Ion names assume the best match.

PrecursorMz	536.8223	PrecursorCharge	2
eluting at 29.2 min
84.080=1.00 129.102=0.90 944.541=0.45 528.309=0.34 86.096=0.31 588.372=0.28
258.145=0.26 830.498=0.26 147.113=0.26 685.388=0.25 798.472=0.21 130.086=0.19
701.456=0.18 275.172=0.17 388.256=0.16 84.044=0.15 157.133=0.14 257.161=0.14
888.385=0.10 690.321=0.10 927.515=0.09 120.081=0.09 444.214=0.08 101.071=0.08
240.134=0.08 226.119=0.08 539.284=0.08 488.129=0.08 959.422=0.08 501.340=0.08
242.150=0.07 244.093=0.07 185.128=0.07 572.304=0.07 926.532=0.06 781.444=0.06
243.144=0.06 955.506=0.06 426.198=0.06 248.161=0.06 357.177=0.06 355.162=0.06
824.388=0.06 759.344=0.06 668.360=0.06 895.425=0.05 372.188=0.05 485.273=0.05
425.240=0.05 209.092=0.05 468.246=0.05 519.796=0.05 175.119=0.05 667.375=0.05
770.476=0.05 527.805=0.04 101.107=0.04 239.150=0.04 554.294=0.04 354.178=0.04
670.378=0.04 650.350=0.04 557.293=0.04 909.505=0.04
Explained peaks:
147.113,y1
275.172,y2
388.256,y3
501.340,y4
588.372,y5
701.456,y6
830.498,y7
944.541,y8
243.144,b2
372.188,b3
485.273,b4
572.304,b5
685.388,b6
798.472,b7
926.532,b8
129.102,y1-18
130.086,y1-17
257.161,y2-18
258.145,y2-17
927.515,y8-17
226.119,b2-17
354.178,b3-18
355.162,b3-17
468.246,b4-17
554.294,b5-18
667.375,b6-18
668.360,b6-17
781.444,b7-17
909.505,b8-17
101.107,a1
770.476,a7
528.309,parent-17^2+
242.150,int. LQ
244.093,int. NE
357.177,int. NEI
84.044,E-18 immonium
84.080,K-17 immonium
86.096,L/I immonium
101.071,Q immonium
What it could be:
1. KNEISLLQK (very high)
Mods: none
Chemical formula: C47H85N13O15
Bond coverage: 8 of 8
From protein: Uncharacterized protein (KIW84_074098, A0A9D4VSV0)
Residues: 1253-1261
Taxon: Pisum sativum
Neutral mass: 1071.630 Da
Residues the ladder does not order: none

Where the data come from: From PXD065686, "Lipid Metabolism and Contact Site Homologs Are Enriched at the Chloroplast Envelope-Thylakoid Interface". The analysed material came from Lathyrus oleraceus. Pea chloroplasts were lysed, and membranes were separated on discontinuous then continuous sucrose gradients. Fractions were TCA-precipitated, gel-loaded and digested in-gel with trypsin. Peptides were run by nano-LC-MS/MS on a CSH C18 column with an Orbitrap Eclipse and searched with Mascot. Sample conditions: material: chloroplast membrane fraction; extract: sucrose gradient membrane fraction, in-gel tryptic digest. Enzymatic digestion was performed using trypsin. The peptides were measured on Orbitrap Eclipse.